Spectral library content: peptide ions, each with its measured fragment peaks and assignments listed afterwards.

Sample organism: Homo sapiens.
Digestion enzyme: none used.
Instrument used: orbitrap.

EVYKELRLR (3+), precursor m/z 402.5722
84.044	44	E-H2O immonium
84.082	56	K-NH3 immonium
86.097	140	L/I immonium
87.057	12	?
101.072	11	?
102.055	50	a1
104.072	12	?
110.072	30	?
112.088	16	R-NH3 immonium
120.082	102	?
129.103	225	?
131.082	12	?
136.076	255	Y immonium
143.118	14	?
155.083	11	?
158.094	14	y1-NH3
159.077	12	?
159.114	11	?
173.130	34	?
175.119	142	y1
183.113	246	?
186.126	12	?
197.129	11	?
201.124	186	a2
211.109	36	b2-H2O
215.139	11	?
218.213	34	?
229.120	11	b2
240.136	14	?
266.171	12	?
272.173	32	?
281.142	11	?
288.201	14	y2
292.167	26	internal YK
313.128	41	?
384.214	34	?
408.219	14	?
480.788	39	y7-NH3 2+
488.757	17	?
506.310	14	?
529.289	12	?
557.388	265	y4
631.312	14	b5-H2O
669.414	36	?
686.433	138	y5
773.469	67	?
797.500	67	y6-NH3
814.527	372	y6
888.495	35	?
975.520	154	?
977.592	999	y7
1076.659	86	y8
1187.690	873	?
ID confidence: 0.99

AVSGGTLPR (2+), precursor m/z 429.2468
60.045	24	S immonium
70.066	17	P immonium
72.082	224	V immonium
86.097	11	L/I immonium
117.066	13	internal SG-CO
143.118	664	a2
145.061	35	internal SG
171.113	248	b2
175.119	14	y1
187.108	12	internal VS
255.146	52	y2-NH3
258.145	18	b3
263.162	10	y5-H2O 2+
272.173	51	y2
285.120	11	?
291.672	14	y6-H2O 2+
303.130	11	internal SGGT
335.188	27	y7-H2O 2+
359.029	35	?
384.716	15	?
385.259	26	y3
398.203	15	?
486.306	29	y4
543.326	98	y5
582.336	12	y6-H2O
600.348	192	y6
654.441	82	?
669.368	27	y7-H2O
670.360	11	y7-NH3
687.377	999	y7
697.362	34	?
ID confidence: 0.99

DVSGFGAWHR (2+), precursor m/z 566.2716
84.045	23	?
86.097	206	?
88.040	28	a1
101.071	19	?
102.056	19	?
110.072	45	H immonium
112.088	19	R-NH3 immonium
120.081	203	F immonium
129.102	67	?
136.076	52	?
142.086	23	?
145.061	19	internal SG
157.134	38	?
159.077	17	?
159.113	33	?
167.083	17	?
169.097	55	?
171.076	18	?
173.129	46	?
175.088	230	?
175.119	234	y1
177.103	17	?
185.165	18	?
187.108	999	a2
201.124	74	?
215.103	284	b2
215.139	30	?
216.913	58	?
229.119	18	?
233.132	25	?
254.114	20	?
261.126	22	?
272.171	55	?
302.135	34	b3
312.180	69	y2
313.661	25	y5 2+
317.150	18	?
328.096	46	?
341.144	21	b4-H2O
346.107	69	?
387.195	53	y6 2+
389.146	23	?
407.154	17	?
459.725	40	?
498.257	58	y3
534.298	20	?
545.305	27	?
553.347	265	?
569.294	52	y4
626.318	379	y5
630.320	334	?
654.390	83	?
715.440	27	?
743.406	44	?
767.476	22	?
773.385	131	y6
789.382	19	?
817.377	86	?
830.405	302	y7
899.442	22	?
900.411	20	y8-NH3
916.453	151	?
917.441	935	y8
1131.560	251	?
ID confidence: 0.99